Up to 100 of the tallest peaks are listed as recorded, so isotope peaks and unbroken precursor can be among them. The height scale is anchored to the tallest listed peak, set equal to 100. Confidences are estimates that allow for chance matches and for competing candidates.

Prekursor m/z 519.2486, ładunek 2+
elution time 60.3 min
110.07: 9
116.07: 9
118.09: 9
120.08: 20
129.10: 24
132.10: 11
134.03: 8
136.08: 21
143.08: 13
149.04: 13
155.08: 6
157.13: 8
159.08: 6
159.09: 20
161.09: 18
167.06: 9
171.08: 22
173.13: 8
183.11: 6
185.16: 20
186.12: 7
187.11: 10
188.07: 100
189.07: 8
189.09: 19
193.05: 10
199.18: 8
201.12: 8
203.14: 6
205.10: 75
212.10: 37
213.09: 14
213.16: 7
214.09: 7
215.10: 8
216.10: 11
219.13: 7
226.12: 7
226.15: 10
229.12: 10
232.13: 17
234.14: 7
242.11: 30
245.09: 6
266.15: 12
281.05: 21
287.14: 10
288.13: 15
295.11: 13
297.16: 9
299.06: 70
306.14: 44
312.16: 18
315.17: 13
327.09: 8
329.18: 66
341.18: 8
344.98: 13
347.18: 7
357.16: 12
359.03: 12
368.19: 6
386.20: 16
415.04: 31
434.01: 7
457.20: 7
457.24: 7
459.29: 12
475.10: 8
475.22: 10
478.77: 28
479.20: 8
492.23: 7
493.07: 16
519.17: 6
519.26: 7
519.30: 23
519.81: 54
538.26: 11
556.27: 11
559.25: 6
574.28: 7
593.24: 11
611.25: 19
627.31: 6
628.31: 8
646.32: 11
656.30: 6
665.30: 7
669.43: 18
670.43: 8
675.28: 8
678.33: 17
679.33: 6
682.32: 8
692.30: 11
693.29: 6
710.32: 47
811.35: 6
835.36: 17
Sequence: STASQVASTW
Chance of being right: 0.99
Modified residues: none | Calculated mass: 1036.4825 Da | Precursor mass error: +0.1 ppm | Backbone bonds with an ion: 5 of 9 | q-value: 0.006 | Observed mass: 1036.483 Da | Order not fixed by the main ion series: S1-T2, A3-Q5, A7-S8
Ion assignments:
- imm(W), 159.09
- a2, 161.09
- b2-H2O, 171.08
- b2, 189.09
- y1, 205.10
- a3, 232.13
- b3-H2O, 242.11
- internal ASQ, 287.14
- y2-H2O, 288.13
- internal SQV-H2O, 297.16
- y2, 306.14
- internal SQV, 315.17
- internal ASQV, 386.20
- b5-H2O, 457.20
- b5, 475.22
- b6-H2O, 556.27
- b6, 574.28
- b7-H2O, 627.31

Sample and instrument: Biological source: Homo sapiens. The sample: extract: HLA-I bound peptides (immunoprecipitation). No protease was used to prepare these peptides. The mass spectrometer used was Orbitrap Fusion Lumos, with HCD as the fragmentation method.